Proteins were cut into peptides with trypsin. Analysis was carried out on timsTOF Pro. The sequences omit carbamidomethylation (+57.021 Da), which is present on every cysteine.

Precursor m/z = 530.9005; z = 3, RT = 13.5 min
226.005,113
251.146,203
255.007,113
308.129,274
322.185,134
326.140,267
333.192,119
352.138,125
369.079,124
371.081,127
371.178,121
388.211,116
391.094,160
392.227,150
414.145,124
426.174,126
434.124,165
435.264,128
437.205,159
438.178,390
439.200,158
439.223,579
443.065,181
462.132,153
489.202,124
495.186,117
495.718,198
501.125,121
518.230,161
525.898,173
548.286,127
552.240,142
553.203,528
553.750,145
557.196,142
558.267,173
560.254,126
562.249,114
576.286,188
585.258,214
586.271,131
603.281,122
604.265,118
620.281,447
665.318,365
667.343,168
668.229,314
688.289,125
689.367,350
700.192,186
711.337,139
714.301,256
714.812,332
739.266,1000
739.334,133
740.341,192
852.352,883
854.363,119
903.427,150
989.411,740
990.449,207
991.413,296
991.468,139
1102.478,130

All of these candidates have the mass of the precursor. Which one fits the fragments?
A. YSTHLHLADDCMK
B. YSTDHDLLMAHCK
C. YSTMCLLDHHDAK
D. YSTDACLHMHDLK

The answer is A.

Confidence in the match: 99%
Annotated peaks: 438.178 y3+, 553.203 y4+, 668.229 y5+, 739.266 y6+, 852.352 y7+, 989.411 y8+, 1102.478 y9+, 620.281 y10++, 489.202 b4+, 739.334 b6+, 308.129 int STH-H2O, 322.185 int HLA, 326.140 int STH, 435.264 int LHLA, 439.223 int STHL